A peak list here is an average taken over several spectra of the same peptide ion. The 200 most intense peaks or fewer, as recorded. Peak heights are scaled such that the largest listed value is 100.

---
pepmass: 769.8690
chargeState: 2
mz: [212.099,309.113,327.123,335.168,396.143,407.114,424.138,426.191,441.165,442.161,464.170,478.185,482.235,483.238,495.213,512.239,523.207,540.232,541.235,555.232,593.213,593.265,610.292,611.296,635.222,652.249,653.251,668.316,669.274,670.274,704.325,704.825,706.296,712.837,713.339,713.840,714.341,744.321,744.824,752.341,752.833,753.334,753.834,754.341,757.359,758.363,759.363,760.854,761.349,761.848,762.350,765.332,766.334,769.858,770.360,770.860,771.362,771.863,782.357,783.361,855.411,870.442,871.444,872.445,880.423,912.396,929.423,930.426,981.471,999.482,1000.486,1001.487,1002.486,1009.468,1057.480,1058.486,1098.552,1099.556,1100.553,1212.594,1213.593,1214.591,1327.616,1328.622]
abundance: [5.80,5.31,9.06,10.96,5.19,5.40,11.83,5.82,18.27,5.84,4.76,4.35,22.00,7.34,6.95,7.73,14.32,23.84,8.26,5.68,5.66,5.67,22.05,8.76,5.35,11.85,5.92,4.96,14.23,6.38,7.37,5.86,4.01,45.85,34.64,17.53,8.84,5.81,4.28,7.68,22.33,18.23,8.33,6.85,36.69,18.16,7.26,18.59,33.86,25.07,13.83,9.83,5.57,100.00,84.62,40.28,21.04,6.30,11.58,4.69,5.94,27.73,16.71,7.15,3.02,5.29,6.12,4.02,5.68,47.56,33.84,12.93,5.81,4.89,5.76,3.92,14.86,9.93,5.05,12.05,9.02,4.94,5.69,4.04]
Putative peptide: NPDNVELFQFMGK, 0.99
Calculated mass: 1537.7235 Da
Bonds covered: 10 of 12
Peak labels:
| m/z | ion |
|---|---|
| 212.099 | b2 |
| 309.113 | b3-H2O |
| 327.123 | b3 |
| 335.168 | y3 |
| 424.138 | b4-NH3 |
| 426.191 | internal PDNV |
| 441.165 | b4 |
| 442.161 | b4 isotope |
| 482.235 | y4 |
| 483.238 | y4 isotope |
| 512.239 | a5 |
| 523.207 | b5-NH3 |
| 540.232 | b5 |
| 541.235 | b5 isotope |
| 555.232 | internal PDNVE |
| 593.265 | y5-NH3 |
| 610.292 | y5 |
| 611.296 | y5 isotope |
| 652.249 | b6-NH3 |
| 653.251 | b6-NH3 isotope |
| 668.316 | internal PDNVEL |
| 669.274 | b6 |
| 670.274 | b6 isotope |
| 704.325 | y12-NH3 2+ |
| 704.825 | y12-NH3 2+ isotope |
| 712.837 | y12 2+ |
| 713.339 | y12 2+ isotope |
| 713.840 | y12 2+ 2nd isotope |
| 714.341 | y12 2+ 3rd isotope |
| 757.359 | y6 |
| 758.363 | y6 isotope |
| 759.363 | y6 2nd isotope |
| 760.854 | precursor-H2O 2+ |
| 761.349 | precursor-NH3 2+ |
| 761.848 | precursor-NH3 2+ isotope |
| 762.350 | precursor-NH3 2+ 2nd isotope |
| 765.332 | b7-NH3 |
| 766.334 | b7-NH3 isotope |
| 769.858 | precursor 2+ |
| 770.360 | precursor 2+ isotope |
| 770.860 | precursor 2+ 2nd isotope |
| 771.362 | precursor 2+ 3rd isotope |
| 782.357 | b7 |
| 783.361 | b7 isotope |
| 870.442 | y7 |
| 871.444 | y7 isotope |
| 872.445 | y7 2nd isotope |
| 912.396 | b8-NH3 |
| 929.423 | b8 |
| 930.426 | b8 isotope |
| 981.471 | y8-H2O |
| 999.482 | y8 |
| 1000.486 | y8 isotope |
| 1001.487 | y8 2nd isotope |
| 1002.486 | y8 3rd isotope |
| 1057.480 | b9 |
| 1058.486 | b9 isotope |
| 1098.552 | y9 |
| 1099.556 | y9 isotope |
| 1100.553 | y9 2nd isotope |
| 1212.594 | y10 |
| 1213.593 | y10 isotope |
| 1214.591 | y10 2nd isotope |
| 1327.616 | y11 |
| 1328.622 | y11 isotope |

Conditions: Sample source (organism): Zea mays. Fragmentation technique: CID.